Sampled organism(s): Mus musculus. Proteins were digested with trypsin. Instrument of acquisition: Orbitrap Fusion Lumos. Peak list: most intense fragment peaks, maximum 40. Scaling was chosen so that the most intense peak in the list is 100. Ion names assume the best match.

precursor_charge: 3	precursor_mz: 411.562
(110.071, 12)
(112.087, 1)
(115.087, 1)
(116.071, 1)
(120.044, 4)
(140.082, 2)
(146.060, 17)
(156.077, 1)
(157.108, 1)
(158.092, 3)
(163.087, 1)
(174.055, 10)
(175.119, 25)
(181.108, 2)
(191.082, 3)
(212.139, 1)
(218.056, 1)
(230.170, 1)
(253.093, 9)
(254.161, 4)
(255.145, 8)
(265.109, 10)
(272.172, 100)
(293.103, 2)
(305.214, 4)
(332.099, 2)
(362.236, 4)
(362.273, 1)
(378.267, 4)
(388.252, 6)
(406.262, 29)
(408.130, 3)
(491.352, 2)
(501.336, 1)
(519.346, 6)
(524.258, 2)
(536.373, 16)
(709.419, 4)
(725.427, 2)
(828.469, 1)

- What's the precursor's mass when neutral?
  1231.664 Da, i.e. (m/z − 1.00728) × 3.

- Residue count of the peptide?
  Length: 7 residues.

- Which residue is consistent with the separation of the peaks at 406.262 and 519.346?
  The observed gap, 113.084, agrees with the residue mass of leucine or isoleucine (L/I), 113.084.

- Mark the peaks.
  110.071 immonium H, 112.087 immonium R-NH3, 157.108 y1-H2O, 158.092 y1-NH3, 175.119 y1, 253.093 int. HD, 254.161 y2-H2O, 255.145 y2-NH3, 272.172 y2, 305.214 cleaved tag, 378.267 a1, 406.262 b1, 491.352 a2, 501.336 b2-H2O, 519.346 b2, 524.258 y4, 709.419 b3, 828.469 b4-H2O

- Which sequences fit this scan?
  (tmtpro)-TLW(kyn)HDPR
Assignment confidence: fairly confident

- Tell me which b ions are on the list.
  b1, b2 and b3.